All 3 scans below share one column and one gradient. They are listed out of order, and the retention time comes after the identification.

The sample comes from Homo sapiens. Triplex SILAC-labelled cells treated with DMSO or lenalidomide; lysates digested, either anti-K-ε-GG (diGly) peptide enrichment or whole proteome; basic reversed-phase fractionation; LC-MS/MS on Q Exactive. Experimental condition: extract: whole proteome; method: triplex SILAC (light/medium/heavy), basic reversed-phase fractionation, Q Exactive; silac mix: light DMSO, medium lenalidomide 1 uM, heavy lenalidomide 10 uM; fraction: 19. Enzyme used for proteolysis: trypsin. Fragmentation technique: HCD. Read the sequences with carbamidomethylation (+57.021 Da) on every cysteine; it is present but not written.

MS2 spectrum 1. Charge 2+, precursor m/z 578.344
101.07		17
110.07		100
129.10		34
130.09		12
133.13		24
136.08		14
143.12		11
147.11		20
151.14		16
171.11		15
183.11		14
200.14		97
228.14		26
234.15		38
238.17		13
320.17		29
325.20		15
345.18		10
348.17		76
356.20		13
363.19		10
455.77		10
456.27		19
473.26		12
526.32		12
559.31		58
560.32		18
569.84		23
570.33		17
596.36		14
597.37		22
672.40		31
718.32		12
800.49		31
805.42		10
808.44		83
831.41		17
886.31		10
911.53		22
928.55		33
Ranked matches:
#1 NIQKLPVESK (0.99)
Peak assignments:
101.07		17 "Imm-Q"
110.07		100 "unassigned"
129.10		34 "y1-H2O"
130.09		12 "y1-NH3"
133.13		24 "unassigned"
136.08		14 "unassigned"
143.12		11 "unassigned"
147.11		20 "y1"
151.14		16 "unassigned"
171.11		15 "unassigned"
183.11		14 "unassigned"
200.14		97 "a2"
228.14		26 "b2"
234.15		38 "y2"
238.17		13 "unassigned"
320.17		29 "unassigned"
325.20		15 "unassigned"
345.18		10 "y3-H2O"
348.17		76 "unassigned"
356.20		13 "b3"
363.19		10 "y3"
455.77		10 "y8-H2O(2+)"
456.27		19 "y8-NH3(2+)"
473.26		12 "unassigned"
526.32		12 "unassigned"
559.31		58 "y5"
560.32		18 "unassigned"
569.84		23 "unassigned"
570.33		17 "unassigned"
596.36		14 "unassigned"
597.37		22 "b5"
672.40		31 "y6"
718.32		12 "unassigned"
800.49		31 "y7"
805.42		10 "unassigned"
808.44		83 "unassigned"
831.41		17 "unassigned"
886.31		10 "unassigned"
911.53		22 "y8-NH3"
928.55		33 "y8"
Retention time: 26.5 min

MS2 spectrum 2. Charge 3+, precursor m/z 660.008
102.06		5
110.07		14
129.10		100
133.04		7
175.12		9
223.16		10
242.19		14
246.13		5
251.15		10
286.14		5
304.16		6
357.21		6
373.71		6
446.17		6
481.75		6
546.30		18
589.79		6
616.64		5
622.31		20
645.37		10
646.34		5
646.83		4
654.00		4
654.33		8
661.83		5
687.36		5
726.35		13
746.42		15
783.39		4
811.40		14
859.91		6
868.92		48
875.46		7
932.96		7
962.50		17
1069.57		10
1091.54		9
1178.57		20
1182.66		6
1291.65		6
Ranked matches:
#1 LKDGLCLSESETVNKER (0.99)
Peak assignments:
102.06		5 "Imm-E"
110.07		14 "unassigned"
129.10		100 "unassigned"
133.04		7 "Imm-C(cam)"
175.12		9 "y1"
223.16		10 "unassigned"
242.19		14 "b2"
246.13		5 "unassigned"
251.15		10 "unassigned"
286.14		5 "internal DGL"
304.16		6 "y2"
357.21		6 "b3"
373.71		6 "y6(2+)"
446.17		6 "internal DGLC"
481.75		6 "y8(2+)"
546.30		18 "y4"
589.79		6 "y10(2+)"
616.64		5 "unassigned"
622.31		20 "y16(3+)"
645.37		10 "y5"
646.34		5 "unassigned"
646.83		4 "unassigned"
654.00		4 "precursor-H2O(3+)"
654.33		8 "precursor-NH3(3+)"
661.83		5 "unassigned"
687.36		5 "b6"
726.35		13 "y12(2+)"
746.42		15 "y6"
783.39		4 "unassigned"
811.40		14 "y14(2+)"
859.91		6 "y15-H2O(2+)"
868.92		48 "y15(2+)"
875.46		7 "y7"
932.96		7 "y16(2+)"
962.50		17 "y8"
1069.57		10 "unassigned"
1091.54		9 "y9"
1178.57		20 "y10"
1182.66		6 "unassigned"
1291.65		6 "y11"
Retention time: 34.7 min

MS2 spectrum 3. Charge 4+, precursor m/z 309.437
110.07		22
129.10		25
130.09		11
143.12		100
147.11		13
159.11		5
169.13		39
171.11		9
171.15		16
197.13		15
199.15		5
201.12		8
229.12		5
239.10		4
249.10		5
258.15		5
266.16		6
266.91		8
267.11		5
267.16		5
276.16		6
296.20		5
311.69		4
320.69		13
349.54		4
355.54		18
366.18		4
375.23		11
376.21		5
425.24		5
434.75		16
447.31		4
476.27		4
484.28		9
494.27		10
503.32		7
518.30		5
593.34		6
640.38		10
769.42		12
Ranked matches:
#1 GIPVVEHKVEK (0.99)
Peak assignments:
110.07		22 "Imm-H"
129.10		25 "y1-H2O"
130.09		11 "y1-NH3"
143.12		100 "a2"
147.11		13 "y1"
159.11		5 "unassigned"
169.13		39 "internal PV-CO"
171.11		9 "b2"
171.15		16 "internal VV-CO"
197.13		15 "internal PV"
199.15		5 "internal VV"
201.12		8 "internal VE-CO"
229.12		5 "internal VE"
239.10		4 "unassigned"
249.10		5 "internal EH-H2O"
258.15		5 "y2-H2O"
266.16		6 "internal HK"
266.91		8 "y9(4+)"
267.11		5 "internal EH"
267.16		5 "y9(4+)+i"
276.16		6 "y2"
296.20		5 "internal PVV"
311.69		4 "y5-H2O(2+)"
320.69		13 "y5(2+)"
349.54		4 "unassigned"
355.54		18 "y9(3+)"
366.18		4 "internal VEH"
375.23		11 "y3"
376.21		5 "y6-H2O(2+)"
425.24		5 "internal PVVE"
434.75		16 "y7(2+)"
447.31		4 "unassigned"
476.27		4 "unassigned"
484.28		9 "y8(2+)"
494.27		10 "internal VEHK"
503.32		7 "y4"
518.30		5 "unassigned"
593.34		6 "unassigned"
640.38		10 "y5"
769.42		12 "y6"
Retention time: 23.4 min